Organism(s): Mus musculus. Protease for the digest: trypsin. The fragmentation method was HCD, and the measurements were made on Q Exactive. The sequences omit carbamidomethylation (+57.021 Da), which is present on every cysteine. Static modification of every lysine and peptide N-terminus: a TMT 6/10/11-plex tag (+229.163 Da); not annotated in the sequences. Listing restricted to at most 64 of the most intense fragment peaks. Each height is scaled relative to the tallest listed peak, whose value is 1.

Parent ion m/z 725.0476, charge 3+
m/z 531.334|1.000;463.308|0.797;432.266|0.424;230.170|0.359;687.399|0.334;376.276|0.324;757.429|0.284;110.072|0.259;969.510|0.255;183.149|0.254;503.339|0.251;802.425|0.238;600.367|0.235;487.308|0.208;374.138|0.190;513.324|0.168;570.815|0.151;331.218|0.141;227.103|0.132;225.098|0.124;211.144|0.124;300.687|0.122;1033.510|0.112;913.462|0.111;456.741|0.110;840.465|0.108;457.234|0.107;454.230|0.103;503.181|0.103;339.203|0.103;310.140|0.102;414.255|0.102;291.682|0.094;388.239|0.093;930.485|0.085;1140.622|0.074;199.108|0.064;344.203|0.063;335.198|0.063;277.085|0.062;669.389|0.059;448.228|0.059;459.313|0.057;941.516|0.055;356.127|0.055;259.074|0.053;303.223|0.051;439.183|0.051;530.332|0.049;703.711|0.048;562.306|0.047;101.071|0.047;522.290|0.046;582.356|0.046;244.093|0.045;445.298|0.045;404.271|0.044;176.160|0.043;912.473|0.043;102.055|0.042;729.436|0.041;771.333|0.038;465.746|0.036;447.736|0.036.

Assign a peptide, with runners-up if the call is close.
TTVPEM[+15.9949]EPLQDSHSK
Conf.: firm, 99%

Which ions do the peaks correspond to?
376.276 is y1; 463.308 is y2; 600.367 is y3; 300.687 is y3++; 687.399 is y4; 344.203 is y4++; 802.425 is y5; 930.485 is y6; 465.746 is y6++; 522.290 is y7++; 1140.622 is y8; 570.815 is y8++; 331.218 is b1; 432.266 is b2; 531.334 is b3; 757.429 is b5; 1033.510 is b7; 445.298 is y2-H2O; 582.356 is y3-H2O; 291.682 is y3-H2O++; 669.389 is y4-H2O; 335.198 is y4-H2O++; 912.473 is y6-H2O; 913.462 is y6-NH3; 456.741 is y6-H2O++; 457.234 is y6-NH3++; 562.306 is y8-NH3++; 414.255 is b2-H2O; 513.324 is b3-H2O; 840.465 is b6-CH4SO; 969.510 is b7-CH4SO; 303.223 is a1; 404.271 is a2; 503.339 is a3; 729.436 is a5; 703.711 is prec-CH4SO+++; 183.149 is int. PL-CO; 199.108 is int. PE-CO; 211.144 is int. PL; 225.098 is int. SH; 227.103 is int. PE; 244.093 is int. QD; 259.074 is int. EM[+15.9949]-H2O; 277.085 is int. EM[+15.9949]; 339.203 is int. PLQ; 356.127 is int. PEM[+15.9949]-H2O; 374.138 is int. PEM[+15.9949]; 454.230 is int. PLQD; 503.181 is int. PEM[+15.9949]E; 101.071 is imm. Q; 102.055 is imm. E; 110.072 is imm. H; 230.170 is whole tag